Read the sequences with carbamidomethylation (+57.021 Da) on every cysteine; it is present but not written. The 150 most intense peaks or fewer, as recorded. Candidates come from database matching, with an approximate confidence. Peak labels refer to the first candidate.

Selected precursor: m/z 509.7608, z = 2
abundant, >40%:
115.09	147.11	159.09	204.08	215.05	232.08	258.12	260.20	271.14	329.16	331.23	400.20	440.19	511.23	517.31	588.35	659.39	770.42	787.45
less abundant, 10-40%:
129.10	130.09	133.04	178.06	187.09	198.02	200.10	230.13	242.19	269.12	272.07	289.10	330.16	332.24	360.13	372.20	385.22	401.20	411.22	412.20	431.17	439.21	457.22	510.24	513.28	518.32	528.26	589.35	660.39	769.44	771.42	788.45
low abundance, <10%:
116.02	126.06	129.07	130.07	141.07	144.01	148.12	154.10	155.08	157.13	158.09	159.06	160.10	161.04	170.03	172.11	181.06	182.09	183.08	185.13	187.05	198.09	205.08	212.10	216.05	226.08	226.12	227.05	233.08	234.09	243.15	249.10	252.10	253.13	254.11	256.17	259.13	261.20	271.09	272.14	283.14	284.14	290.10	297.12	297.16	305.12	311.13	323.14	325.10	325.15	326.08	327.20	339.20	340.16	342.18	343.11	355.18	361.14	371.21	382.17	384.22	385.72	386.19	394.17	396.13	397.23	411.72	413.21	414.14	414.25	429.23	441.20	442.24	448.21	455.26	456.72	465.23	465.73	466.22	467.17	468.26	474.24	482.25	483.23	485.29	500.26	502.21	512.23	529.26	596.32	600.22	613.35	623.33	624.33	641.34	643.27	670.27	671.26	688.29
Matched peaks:
147.11: y1
260.20: y2
331.23: y3
517.31: y4
588.35: y5
659.39: y6
787.45: y7
474.24: y8^2+
232.08: b2
360.13: b3
431.17: b4
502.21: b5
688.29: b6
129.10: y1-H2O
130.09: y1-NH3
242.19: y2-H2O
770.42: y7-NH3
465.73: y8-NH3^2+
343.11: b3-NH3
414.14: b4-NH3
670.27: b6-H2O
671.26: b6-NH3
204.08: a2
157.13: int. AL-CO
172.11: int. QA-CO
185.13: int. AL
200.10: int. QA
230.13: int. AW-CO
258.12: int. AW
271.14: int. QAA
289.10: int. CQ
329.16: int. AAW
371.21: int. WAL
400.20: int. AAWA
442.24: int. AWAL
133.04: imm C(cam)
159.09: imm W
148.12: y1 isotope
160.10: imm W isotope
205.08: a2 isotope
233.08: b2 isotope
259.13: int. AW isotope
261.20: y2 isotope
272.14: int. QAA isotope
290.10: int. CQ isotope
330.16: int. AAW isotope
332.24: y3 isotope
361.14: b3 isotope
401.20: int. AAWA isotope
518.32: y4 isotope
589.35: y5 isotope
660.39: y6 isotope
771.42: y7-NH3 isotope
788.45: y7 isotope
Suggested sequence: ACQAAWALK (0.99)
Mods: only the fixed ones; Chemical formula: C45H71N13O12S; Calculated monoisotopic mass: 1017.5066 Da; Precursor mass error: +0.5 ppm; Matched intensity: 62%; Bonds covered: 8 of 8; Neutral mass: 1017.507 Da; Residues the ladder does not order: none

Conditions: How were the ions fragmented? By HCD. Sample: chemically synthesised peptides.